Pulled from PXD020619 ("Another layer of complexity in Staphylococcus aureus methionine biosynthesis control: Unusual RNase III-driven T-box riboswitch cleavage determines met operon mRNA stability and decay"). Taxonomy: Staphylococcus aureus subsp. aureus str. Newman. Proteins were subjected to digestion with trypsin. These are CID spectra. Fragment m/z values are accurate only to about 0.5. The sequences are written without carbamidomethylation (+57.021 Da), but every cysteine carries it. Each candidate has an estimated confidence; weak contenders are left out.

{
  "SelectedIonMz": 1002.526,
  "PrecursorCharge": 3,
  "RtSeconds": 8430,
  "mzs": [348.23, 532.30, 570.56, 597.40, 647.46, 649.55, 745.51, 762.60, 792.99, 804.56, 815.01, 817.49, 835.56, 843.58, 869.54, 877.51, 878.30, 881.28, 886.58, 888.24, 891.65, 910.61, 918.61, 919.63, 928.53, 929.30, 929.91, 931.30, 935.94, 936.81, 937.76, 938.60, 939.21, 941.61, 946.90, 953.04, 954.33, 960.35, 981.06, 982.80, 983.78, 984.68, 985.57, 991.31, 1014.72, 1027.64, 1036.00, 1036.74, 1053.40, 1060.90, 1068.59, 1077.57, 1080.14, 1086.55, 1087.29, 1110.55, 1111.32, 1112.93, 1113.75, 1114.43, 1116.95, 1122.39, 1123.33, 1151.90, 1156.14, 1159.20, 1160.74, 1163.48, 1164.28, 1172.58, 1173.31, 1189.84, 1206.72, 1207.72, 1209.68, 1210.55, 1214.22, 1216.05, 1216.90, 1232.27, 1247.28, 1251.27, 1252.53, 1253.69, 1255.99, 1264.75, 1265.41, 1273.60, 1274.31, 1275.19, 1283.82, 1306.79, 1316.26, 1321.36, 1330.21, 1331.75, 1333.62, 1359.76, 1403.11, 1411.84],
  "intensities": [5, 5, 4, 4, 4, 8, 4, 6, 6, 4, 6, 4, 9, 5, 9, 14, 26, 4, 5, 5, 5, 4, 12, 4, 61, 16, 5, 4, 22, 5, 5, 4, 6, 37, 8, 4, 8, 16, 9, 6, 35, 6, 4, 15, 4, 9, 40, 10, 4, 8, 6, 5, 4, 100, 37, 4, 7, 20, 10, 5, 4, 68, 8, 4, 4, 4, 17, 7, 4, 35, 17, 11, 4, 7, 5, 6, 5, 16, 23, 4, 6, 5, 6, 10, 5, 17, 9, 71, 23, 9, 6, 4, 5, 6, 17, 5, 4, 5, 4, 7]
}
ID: LAYLDSTATSQTPVQVLNVLEDYYK(+8)R(+10) - 0.60
Annotated peaks: 1086.55 y18++, 1273.60 y22++, 1036.00 y17++, 941.61 y24+++, 1172.58 y20++, 1216.05 y21++, 877.51 y14++, 835.56 b8, 348.23 b3, 647.46 y4